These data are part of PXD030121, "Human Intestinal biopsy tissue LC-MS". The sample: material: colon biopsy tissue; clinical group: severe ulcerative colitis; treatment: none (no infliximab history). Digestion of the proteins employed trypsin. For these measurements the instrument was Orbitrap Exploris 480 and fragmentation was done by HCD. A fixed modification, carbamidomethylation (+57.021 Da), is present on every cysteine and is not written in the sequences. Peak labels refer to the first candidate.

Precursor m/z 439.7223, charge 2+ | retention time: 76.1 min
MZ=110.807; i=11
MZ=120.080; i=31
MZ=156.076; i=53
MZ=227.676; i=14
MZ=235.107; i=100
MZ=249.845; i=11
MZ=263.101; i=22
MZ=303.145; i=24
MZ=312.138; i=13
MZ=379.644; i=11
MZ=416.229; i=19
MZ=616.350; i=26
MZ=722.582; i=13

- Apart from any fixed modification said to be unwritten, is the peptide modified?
  None.

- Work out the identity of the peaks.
  156.076 (y1); 303.145 (y2); 416.229 (y3); 616.350 (y5); 263.101 (b2); 235.107 (a2); 120.080 (imm F)

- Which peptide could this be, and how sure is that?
  DFSLLFH (98%)